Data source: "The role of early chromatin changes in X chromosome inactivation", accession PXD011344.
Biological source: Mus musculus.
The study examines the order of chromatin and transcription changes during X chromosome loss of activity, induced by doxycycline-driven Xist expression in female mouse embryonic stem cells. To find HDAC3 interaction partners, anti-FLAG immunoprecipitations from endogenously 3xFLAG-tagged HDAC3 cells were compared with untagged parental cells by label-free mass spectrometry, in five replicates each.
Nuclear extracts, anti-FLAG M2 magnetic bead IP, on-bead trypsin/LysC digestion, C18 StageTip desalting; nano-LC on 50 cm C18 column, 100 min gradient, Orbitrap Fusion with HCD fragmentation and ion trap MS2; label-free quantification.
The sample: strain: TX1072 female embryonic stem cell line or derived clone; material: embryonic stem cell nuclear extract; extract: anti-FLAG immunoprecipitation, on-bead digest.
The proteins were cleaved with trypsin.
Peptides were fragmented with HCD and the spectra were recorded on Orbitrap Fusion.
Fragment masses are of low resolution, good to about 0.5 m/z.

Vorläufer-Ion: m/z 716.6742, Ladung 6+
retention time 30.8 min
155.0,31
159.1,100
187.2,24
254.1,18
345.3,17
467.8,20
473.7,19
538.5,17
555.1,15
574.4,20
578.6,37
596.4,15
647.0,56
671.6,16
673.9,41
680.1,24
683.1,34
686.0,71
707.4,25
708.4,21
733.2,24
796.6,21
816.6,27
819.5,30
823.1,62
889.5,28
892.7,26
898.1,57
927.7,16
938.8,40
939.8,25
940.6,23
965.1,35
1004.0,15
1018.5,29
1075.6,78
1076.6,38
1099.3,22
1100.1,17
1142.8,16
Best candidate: SVPGVTSTPHSKDHSSPFYSPSHNGLLADHHESLDNDVAR
Assignment confidence: highly likely, 90%
Alternatives: none close
Modified residues: none | Precursor error: -1.1 ppm | Share of listed intensity explained: 40% | Bonds covered: 13 of 39 | Organism: Mus musculus | Precursor neutral mass: 4294.002 Da | Order not fixed by the main ion series: S1-V2, P3-S16, P17-F18, P21-H23, N24-L26, L27-D29, S33-D35, N36-D37, V38-R40
Annotated peaks: 159.1 is a2 | 187.2 is b2 | 345.3 is y3 | 574.4 is y5 | 578.6 is y10++ | 647.0 is y11++ | 796.6 is y14++ | 816.6 is y22+++ | 889.5 is y8 | 898.1 is y24+++ | 938.8 is y17++ | 1018.5 is y9 | 1099.3 is y20++ | 1142.8 is y21++